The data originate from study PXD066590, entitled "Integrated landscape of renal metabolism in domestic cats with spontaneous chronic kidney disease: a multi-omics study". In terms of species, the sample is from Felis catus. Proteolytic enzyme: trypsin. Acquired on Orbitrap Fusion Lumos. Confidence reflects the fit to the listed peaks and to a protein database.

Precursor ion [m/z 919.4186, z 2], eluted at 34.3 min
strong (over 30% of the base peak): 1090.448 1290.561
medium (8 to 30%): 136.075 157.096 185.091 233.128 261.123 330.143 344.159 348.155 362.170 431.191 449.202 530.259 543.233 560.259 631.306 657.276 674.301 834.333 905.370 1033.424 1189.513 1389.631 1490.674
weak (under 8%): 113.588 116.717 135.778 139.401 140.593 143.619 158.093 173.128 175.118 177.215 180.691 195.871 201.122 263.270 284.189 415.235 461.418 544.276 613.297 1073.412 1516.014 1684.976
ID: SPYTVTVGQAC[Carbamidomethyl]NPGAC[Carbamidomethyl]R, probability 99%
Modifications: carbamidomethylation on C11 and carbamidomethylation on C16
Chemical formula: C75H120N24O26S2
Monoisotopic mass: 1836.8247 Da
Mass error: -1.1 ppm
Share of listed intensity explained: 90%
Bond coverage: 12 of 16
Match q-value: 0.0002
From protein: Calponin-homology (CH) domain-containing protein (FLNA, A0ABI7VSR4)
Ion assignments: imm. Y (136.075), a2 (157.096), y1-NH3 (158.093), internal TV-CO (173.128), y1 (175.118), b2 (185.091), internal TV (201.122), internal PY-CO (233.128), internal PY (261.123), b3-H2O (330.143), internal PYT-H2O (344.159), b3 (348.155), internal PYT (362.170), b4-H2O (431.191), b4 (449.202), b5-H2O (530.259), y5-NH3 (543.233), y5 (560.259), b6-H2O (631.306), y6-NH3 (657.276), y6 (674.301), y7 (834.333), y8 (905.370), y9 (1033.424), y10-NH3 (1073.412), y10 (1090.448), y11 (1189.513), y12 (1290.561), y13 (1389.631), y14 (1490.674)